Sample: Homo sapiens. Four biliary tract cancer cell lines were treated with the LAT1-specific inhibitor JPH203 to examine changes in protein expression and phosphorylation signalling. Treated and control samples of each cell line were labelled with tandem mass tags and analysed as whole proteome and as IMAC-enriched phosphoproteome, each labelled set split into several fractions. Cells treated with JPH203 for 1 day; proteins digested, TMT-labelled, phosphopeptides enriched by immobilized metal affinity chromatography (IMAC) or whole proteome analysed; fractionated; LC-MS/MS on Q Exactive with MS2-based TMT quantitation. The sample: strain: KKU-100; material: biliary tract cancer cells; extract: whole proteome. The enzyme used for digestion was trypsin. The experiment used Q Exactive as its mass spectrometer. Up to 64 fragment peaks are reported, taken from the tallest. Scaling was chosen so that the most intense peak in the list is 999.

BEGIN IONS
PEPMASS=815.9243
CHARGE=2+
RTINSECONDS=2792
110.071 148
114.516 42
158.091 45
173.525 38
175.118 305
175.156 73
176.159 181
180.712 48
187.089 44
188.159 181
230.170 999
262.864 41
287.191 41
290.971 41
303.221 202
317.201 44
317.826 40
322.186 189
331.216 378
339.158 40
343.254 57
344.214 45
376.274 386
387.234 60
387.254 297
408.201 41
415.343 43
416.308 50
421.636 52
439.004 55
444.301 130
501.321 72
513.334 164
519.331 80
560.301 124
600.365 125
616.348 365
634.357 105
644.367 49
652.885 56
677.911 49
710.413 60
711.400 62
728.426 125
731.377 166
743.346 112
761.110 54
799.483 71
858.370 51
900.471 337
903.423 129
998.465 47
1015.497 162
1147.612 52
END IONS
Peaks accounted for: {"imm. H": 110.071, "tag ion": 230.170, "a1": 303.221, "b1": 331.216, "y1": 376.274, "a2": 416.308, "b2": 444.301, "b3": 501.321, "y2": 513.334, "y3": 600.365, "b4": 616.348, "y4-H2O": 710.413, "y4-NH3": 711.400, "y4": 728.426, "b5": 731.377, "y6": 900.471, "b7": 903.423, "y7-NH3": 998.465, "y7": 1015.497}
Proposed peptide: [+229.1629]-TIGN[+0.9840]N[+0.9840]GDQSHK[+229.1629]
Est. probability: 99%
Matched intensity: 59%; Cleavages seen: 9 of 10; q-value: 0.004; Source protein: Dehydrogenase/reductase SDR family member 7 (DHRS7, Q9Y394); Position in protein: 253-263; Residues whose order the peaks leave open: G6-D7